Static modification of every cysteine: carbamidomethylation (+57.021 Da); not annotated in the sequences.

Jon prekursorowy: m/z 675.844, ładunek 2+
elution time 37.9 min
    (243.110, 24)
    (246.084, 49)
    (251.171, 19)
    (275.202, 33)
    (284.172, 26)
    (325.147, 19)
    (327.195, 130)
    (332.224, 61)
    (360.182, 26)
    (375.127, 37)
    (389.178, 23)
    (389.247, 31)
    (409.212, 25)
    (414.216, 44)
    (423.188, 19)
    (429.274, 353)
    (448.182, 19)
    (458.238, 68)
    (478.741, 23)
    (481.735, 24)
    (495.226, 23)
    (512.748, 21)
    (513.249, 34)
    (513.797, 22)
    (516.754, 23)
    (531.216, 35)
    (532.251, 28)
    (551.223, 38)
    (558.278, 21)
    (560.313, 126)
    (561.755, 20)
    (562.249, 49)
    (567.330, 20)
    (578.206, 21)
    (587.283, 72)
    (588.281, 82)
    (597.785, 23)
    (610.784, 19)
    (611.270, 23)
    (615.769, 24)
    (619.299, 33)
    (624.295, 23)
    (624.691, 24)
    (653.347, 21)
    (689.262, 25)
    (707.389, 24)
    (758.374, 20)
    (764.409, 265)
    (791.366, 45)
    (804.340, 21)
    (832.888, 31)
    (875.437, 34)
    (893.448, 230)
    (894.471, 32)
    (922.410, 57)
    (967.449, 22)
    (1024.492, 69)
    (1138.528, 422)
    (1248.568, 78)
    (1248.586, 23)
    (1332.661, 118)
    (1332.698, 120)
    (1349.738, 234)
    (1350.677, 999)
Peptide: LVNMEGFMPGKK
Estimated confidence: very high
PTMs: none
Molecular formula: C60H99N15O16S2
Calculated mass: 1349.6836 Da
Intensity explained: 66%
Matched peaks: 275.20 = y2; 327.20 = b3; 332.22 = y3; 375.13 = NME internal; 414.22 = MPGK internal; 429.27 = y4; 458.24 = b4; 512.75 = y9++; 560.31 = y5; 587.28 = b5; 610.78 = y11-NH3++; 619.30 = y11++; 707.39 = y6; 764.41 = y7; 791.37 = b7; 875.44 = y8-H2O; 893.45 = y8; 922.41 = b8; 1024.49 = y9; 1138.53 = y10; 1350.68 = prec

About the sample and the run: The digest was prepared with trypsin.